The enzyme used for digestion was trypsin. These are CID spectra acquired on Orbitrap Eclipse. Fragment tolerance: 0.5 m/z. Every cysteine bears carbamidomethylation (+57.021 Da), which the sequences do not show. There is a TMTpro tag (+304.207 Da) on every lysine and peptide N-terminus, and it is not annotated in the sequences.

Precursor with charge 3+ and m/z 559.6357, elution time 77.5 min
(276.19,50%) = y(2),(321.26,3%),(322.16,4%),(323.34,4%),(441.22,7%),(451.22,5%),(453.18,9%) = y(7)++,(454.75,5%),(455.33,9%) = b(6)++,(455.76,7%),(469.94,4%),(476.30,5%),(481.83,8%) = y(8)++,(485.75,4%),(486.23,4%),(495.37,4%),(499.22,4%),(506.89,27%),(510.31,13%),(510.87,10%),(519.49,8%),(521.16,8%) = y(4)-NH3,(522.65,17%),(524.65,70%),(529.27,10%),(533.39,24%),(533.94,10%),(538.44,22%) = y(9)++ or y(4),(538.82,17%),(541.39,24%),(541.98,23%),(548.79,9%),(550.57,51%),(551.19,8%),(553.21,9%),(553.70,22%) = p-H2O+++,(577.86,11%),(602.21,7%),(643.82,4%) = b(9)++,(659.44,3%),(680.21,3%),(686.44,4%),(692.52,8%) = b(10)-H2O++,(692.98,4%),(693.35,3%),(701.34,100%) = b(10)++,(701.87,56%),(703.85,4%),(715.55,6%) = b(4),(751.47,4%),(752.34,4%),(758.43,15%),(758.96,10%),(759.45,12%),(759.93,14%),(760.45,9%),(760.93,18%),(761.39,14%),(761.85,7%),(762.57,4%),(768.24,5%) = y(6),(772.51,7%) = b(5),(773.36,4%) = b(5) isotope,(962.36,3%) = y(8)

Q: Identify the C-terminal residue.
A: R, that is, arginine.

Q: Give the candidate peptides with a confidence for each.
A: LLALGHDDFDTR
Match probability: 99%
Other contenders: none found

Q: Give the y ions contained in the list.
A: y2, y6, y7 and y8.

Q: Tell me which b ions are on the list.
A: b4, b5, b6, b9 and b10.